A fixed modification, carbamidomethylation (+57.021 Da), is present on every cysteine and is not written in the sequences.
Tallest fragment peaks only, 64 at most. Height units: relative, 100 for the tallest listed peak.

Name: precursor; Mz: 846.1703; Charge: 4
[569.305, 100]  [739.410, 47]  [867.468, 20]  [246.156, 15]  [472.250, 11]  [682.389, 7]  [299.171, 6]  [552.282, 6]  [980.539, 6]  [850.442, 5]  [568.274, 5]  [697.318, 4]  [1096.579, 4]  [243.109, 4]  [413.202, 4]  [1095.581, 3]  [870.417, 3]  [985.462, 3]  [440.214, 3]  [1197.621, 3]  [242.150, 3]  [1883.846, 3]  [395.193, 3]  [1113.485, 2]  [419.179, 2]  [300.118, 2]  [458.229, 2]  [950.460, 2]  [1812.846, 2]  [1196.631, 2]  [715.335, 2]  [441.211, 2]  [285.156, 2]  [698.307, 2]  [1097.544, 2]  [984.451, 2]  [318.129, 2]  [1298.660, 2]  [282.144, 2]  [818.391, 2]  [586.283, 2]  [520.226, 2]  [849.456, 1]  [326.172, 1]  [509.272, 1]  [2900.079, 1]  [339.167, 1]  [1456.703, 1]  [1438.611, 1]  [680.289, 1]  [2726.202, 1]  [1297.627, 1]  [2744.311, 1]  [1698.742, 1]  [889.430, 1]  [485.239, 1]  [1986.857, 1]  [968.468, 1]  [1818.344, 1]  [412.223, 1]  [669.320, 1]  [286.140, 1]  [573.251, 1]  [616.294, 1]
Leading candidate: ETLNQEPRPDFEQNIATTTTDIQGLPPEAR
Reliability: 0.45
Also possible: ETLNQEPRPDFEQNLATTTTDIQGLPPEAR (confidence 0.45)
Mass alone cannot separate the I and L versions.
Observed mass: 3380.652 Da
Fragment annotation for the leading candidate:
[569.305, 100](y5)  [739.410, 47](y7)  [867.468, 20](y8)  [246.156, 15](y2)  [472.250, 11](y4)  [682.389, 7](y6)  [299.171, 6](int NIA)  [552.282, 6](y5-NH3)  [980.539, 6](?)  [850.442, 5](y8-NH3)  [568.274, 5](b5-H2O)  [697.318, 4](b6-H2O)  [1096.579, 4](y10 M+1)  [243.109, 4](int NQ)  [413.202, 4](?)  [1095.581, 3](y10)  [870.417, 3](?)  [985.462, 3](?)  [440.214, 3](b4-H2O)  [1197.621, 3](?)  [242.150, 3](int IQ)  [1883.846, 3](?)  [395.193, 3](int PPEA)  [1113.485, 2](?)  [419.179, 2](int TTTD)  [300.118, 2](int TTD-H2O)  [458.229, 2](b4)  [950.460, 2](b8-H2O)  [1812.846, 2](?)  [1196.631, 2](y11)  [715.335, 2](b6)  [441.211, 2](?)  [285.156, 2](y5^2+)  [698.307, 2](b6-NH3)  [1097.544, 2](?)  [984.451, 2](?)  [318.129, 2](int TTD)  [1298.660, 2](?)  [282.144, 2](?)  [818.391, 2](?)  [586.283, 2](b5)  [520.226, 2](?)  [849.456, 1](y8-H2O)  [326.172, 1](b3-H2O)  [509.272, 1](?)  [2900.079, 1](?)  [339.167, 1](?)  [1456.703, 1](?)  [1438.611, 1](?)  [680.289, 1](?)  [2726.202, 1](?)  [1297.627, 1](?)  [2744.311, 1](?)  [1698.742, 1](?)  [889.430, 1](?)  [485.239, 1](int LNQE)  [1986.857, 1](?)  [968.468, 1](b8)  [1818.344, 1](?)  [412.223, 1](?)  [669.320, 1](?)  [286.140, 1](?)  [573.251, 1](?)  [616.294, 1](?)

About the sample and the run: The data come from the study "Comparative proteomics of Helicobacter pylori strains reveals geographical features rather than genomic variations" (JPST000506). Sample details: organism: Helicobacter pylori. Cleavage enzyme: trypsin.